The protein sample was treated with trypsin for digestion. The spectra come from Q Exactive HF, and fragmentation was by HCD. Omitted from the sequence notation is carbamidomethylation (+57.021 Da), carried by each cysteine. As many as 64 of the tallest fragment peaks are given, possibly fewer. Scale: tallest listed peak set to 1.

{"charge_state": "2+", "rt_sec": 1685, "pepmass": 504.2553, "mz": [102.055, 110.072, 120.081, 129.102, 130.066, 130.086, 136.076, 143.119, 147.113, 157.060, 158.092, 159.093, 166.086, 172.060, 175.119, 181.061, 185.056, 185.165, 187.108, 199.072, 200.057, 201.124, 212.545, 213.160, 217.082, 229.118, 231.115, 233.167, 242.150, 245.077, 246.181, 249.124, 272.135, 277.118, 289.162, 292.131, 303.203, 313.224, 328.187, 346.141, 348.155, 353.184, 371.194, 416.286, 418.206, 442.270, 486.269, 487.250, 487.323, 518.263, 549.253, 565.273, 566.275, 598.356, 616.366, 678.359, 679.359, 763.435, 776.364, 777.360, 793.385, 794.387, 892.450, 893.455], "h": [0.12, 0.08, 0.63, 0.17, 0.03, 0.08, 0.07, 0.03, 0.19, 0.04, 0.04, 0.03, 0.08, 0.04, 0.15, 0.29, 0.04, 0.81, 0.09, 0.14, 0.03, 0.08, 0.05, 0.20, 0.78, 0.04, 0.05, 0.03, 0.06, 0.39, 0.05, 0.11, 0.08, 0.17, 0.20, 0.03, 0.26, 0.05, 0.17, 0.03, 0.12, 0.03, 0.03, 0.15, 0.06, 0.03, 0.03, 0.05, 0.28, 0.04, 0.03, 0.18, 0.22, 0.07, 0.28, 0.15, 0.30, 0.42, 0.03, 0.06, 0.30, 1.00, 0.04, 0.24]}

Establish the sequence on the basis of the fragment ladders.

The neutral mass calculated from the precursor m/z 504.2553 and charge 2+ is 1006.496 Da.

y series read C-terminus first; origin at water plus a proton (19.018):
y1 147.113: +128.095 = K
y2 246.181: +99.068 = V
y3 303.203: +57.022 = G
y4 416.286: +113.083 = L/I
y5 487.323: +71.037 = A
y6 616.366: +129.043 = E
y7 763.435: +147.069 = F
Mass difference, last y ion to MH+: 244.07 = possibly D + E, or M(+15.99) + P (order not shown)

That gives [gap 244.07]FEALGVK; these steps do not settle the rest. L is written for L/I.

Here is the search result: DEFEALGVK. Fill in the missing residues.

244.07: DE, 244.070 by calculation
The whole peptide comes to 1006.497 Da, against 1006.496 measured.

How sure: 99%
Peaks accounted for: y1 147.113, y2 246.181, y3 303.203, y4 416.286, y5 487.323, y6 616.366, y7 763.435, b2 245.077, y1-H2O 129.102, y1-NH3 130.086, y6-H2O 598.356, a2 217.082, internal ALG 242.150, internal FEA 348.155, internal EALG 371.194, imm E 102.055, imm F 120.081